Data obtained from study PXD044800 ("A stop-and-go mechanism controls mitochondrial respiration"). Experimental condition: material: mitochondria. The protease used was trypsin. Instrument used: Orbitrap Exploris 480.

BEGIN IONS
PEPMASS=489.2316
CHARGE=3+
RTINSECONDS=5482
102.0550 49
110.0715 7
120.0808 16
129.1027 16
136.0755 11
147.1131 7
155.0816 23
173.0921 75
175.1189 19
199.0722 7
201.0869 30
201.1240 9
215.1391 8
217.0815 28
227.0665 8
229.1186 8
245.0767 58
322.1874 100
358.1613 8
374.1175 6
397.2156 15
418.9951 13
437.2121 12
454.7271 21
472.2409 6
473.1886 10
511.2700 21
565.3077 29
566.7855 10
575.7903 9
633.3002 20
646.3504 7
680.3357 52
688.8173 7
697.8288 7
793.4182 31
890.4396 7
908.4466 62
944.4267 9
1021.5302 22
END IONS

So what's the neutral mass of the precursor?
Take the m/z, subtract 1.00728, multiply what remains by 3, and you get 1464.673 Da.

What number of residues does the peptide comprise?
Number of residues: 12.

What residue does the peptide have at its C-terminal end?
R, arginine.

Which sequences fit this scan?
- AQ(+0.98)DELDIDKDFR (confidence 0.99)

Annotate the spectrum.
175.1189,y1 +R
322.1874,y2 +F
437.2121,y3 +D
565.3077,y4 +K
680.3357,y5 +D
793.4182,y6 +I
397.2156,y6(2+)
908.4466,y7 +D
454.7271,y7(2+)
1021.5302,y8 +L
511.2700,y8(2+)
575.7903,y9(2+) +E
633.3002,y10(2+) +D
697.8288,y11(2+) +Q(+0.98)
201.0869,b2 +AQ(+0.98)
890.4396,y7-H2O
566.7855,y9-H2O(2+)
688.8173,y11-H2O(2+)
173.0921,a2
201.1240,internal LD-CO
217.0815,internal Q(+0.98)D-CO
229.1186,internal LD
245.0767,internal Q(+0.98)D
358.1613,internal DEL
374.1175,internal Q(+0.98)DE
472.2409,internal DIDK
473.1886,internal DELD
102.0550,imm E
120.0808,imm F

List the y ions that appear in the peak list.
y1, y2, y3, y4, y5, y6, y7, y8, y9, y10 and y11.

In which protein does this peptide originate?
Mitochondrial inner membrane m-AAA protease component YTA12 (YTA12, P40341), residues 269 to 280.

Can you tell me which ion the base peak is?
Ion: y2. m/z: 322.1874. Corresponds to the last 2 residues (FR), charge 1+.